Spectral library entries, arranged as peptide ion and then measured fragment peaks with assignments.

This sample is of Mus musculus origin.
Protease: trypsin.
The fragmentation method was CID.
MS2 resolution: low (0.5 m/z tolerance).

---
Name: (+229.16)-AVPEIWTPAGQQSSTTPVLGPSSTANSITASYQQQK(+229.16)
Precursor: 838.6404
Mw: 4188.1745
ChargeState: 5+
x: [376.2,400.2,463.3,491.0,504.3,505.4,513.9,584.3,591.9,612.8,616.8,622.6,626.1,632.2,647.2,648.3,694.2,704.3,725.8,731.9,739.0,740.3,744.9,748.8,750.9,754.8,757.9,760.1,769.4,784.2,787.4,791.9,794.4,797.7,798.3,803.4,812.4,817.2,821.6,823.6,824.8,827.8,882.8,894.8,921.2,924.1,925.1,926.2,933.6,942.4,970.7,980.0,999.2,1010.1,1026.4,1027.6,1043.6,1049.3,1055.6,1088.8,1125.6,1153.7,1167.4,1224.3]
intensity: [9,6,13,4,11,7,43,4,8,4,9,5,7,8,6,5,5,4,16,28,24,5,19,7,24,5,4,8,15,8,4,9,7,9,4,19,10,6,4,17,4,7,7,5,4,4,16,6,30,8,72,4,100,7,27,13,8,9,47,4,5,31,5,4]
ann: ["y1","b2","b6 2+",null,"y2",null,"b7 2+",null,"y8 2+",null,null,null,"b4","y3",null,null,null,null,null,null,"b5",null,null,null,null,null,null,null,null,null,null,null,null,null,null,null,null,null,null,null,null,null,null,null,null,null,"b6","b6 isotope",null,null,"y16 2+",null,"y17 2+",null,"b7",null,null,null,"y18 2+",null,"b20 2+","y20 2+",null,null]
Confidence: near certain

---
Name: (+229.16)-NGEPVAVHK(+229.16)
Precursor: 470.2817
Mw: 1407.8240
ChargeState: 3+
x: [230.2,237.2,248.2,257.2,258.0,306.7,314.1,322.1,342.2,349.5,350.6,363.6,375.4,376.2,377.1,392.1,399.1,410.2,413.1,414.3,415.8,418.2,429.0,434.7,435.4,437.6,438.2,439.1,440.2,443.4,444.1,445.1,448.9,449.9,452.2,453.3,455.5,457.5,458.2,461.2,463.3,464.3,465.7,503.5,505.4,513.2,514.2,517.3,526.4,530.1,612.2,618.1,619.1,625.4,626.1,627.0,683.2,708.1,726.1,727.1,797.3,798.4,896.2,897.2]
intensity: [9,5,11,73,8,36,10,6,36,5,10,25,5,56,7,8,33,7,7,5,10,13,7,17,14,12,100,11,50,5,51,6,38,6,18,6,19,5,10,43,6,94,11,8,6,87,14,43,12,46,15,11,7,5,8,13,13,8,24,6,50,6,33,14]
ann: [null,null,null,"y2 2+",null,"y3 2+","b4 2+",null,"y4 2+",null,null,"b5 2+",null,"y1","y1 isotope","y5 2+","b6 2+",null,null,null,null,null,null,null,null,null,null,null,"y6 2+",null,null,null,"b7 2+",null,null,null,null,null,null,null,null,"prec-H2O 3+",null,null,null,"y2","y2 isotope","b8 2+",null,"b3","y3",null,null,null,null,null,"y4",null,"b5","b5 isotope","b6","b6 isotope",null,null]
Confidence: near certain

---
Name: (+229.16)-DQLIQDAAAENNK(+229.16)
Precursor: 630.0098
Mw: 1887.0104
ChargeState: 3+
x: [350.7,376.4,402.9,429.7,438.4,471.7,472.4,473.4,490.4,491.4,507.4,508.3,543.0,544.1,578.6,586.3,587.3,594.5,595.2,604.2,605.4,609.5,612.8,615.8,618.6,621.3,624.4,643.0,655.1,699.4,700.4,715.1,716.4,717.5,733.4,734.3,748.4,757.1,765.9,787.3,804.3,805.3,1013.6,1084.4,1085.1,1085.9]
intensity: [1,5,2,2,1,2,1,1,5,2,11,1,24,1,23,1,4,1,100,13,2,2,32,2,10,1,32,7,1,3,3,1,3,1,4,2,1,6,1,2,2,1,2,1,2,1]
ann: [null,"y1",null,null,null,null,null,null,"y2","y2 isotope","b7 2+",null,"b8 2+",null,"b9 2+",null,null,null,"y9 2+","y3",null,null,null,null,null,null,"prec-H2O 3+",null,null,"b4",null,null,"y4-NH3","y4-NH3 isotope","y4","y4 isotope",null,"b12 2+",null,null,null,null,"b7",null,null,null]
Confidence: near certain